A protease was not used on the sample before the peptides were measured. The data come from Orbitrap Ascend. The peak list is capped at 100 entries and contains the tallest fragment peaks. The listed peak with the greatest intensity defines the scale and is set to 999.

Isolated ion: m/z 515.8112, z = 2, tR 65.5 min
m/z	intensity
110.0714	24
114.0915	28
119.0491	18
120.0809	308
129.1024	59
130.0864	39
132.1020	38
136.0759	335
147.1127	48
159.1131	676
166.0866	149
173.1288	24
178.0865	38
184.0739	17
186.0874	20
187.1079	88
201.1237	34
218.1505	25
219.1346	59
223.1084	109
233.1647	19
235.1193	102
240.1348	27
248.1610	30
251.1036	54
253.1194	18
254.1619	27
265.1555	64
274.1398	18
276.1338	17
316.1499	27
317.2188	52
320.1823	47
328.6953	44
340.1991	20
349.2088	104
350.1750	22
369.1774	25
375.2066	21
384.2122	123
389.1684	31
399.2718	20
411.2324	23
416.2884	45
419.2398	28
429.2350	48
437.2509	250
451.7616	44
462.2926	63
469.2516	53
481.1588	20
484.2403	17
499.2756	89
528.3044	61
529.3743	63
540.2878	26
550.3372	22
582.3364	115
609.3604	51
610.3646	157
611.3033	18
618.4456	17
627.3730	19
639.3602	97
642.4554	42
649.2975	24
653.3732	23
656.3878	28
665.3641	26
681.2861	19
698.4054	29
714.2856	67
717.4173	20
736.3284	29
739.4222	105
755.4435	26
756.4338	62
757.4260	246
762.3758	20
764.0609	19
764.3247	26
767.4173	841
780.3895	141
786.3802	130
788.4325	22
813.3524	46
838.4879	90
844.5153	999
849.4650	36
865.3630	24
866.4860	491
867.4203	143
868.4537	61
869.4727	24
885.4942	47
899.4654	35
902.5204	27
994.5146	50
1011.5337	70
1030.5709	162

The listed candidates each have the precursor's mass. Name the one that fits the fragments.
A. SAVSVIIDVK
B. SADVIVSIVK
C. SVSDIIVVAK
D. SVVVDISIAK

C.

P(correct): 99%
Matched peaks: y(1)-18 = 129.1024, y(1)-17 = 130.0864, y(1) = 147.1127, a(2) = 159.1131, b(2) = 187.1079, y(2)-17 = 201.1237, y(2) = 218.1505, b(3) = 274.1398, internal SDI = 316.1499, y(3) = 317.2188, b(4) = 389.1684, y(4) = 416.2884, internal SDII = 429.2350, b(5)-18 = 484.2403, y(5) = 529.3743, y(6) = 642.4554, y(8) = 844.5153
Likely also present: YSDDIPHAL, charge 2, m/z 515.75; its peaks: y(1) = 132.1020, b(2) = 251.1036, y(3) = 340.1991, y(4) = 437.2509, b(4) = 481.1588, y(5) = 550.3372, y(6) = 665.3641, y(7) = 780.3895, y(8) = 867.4203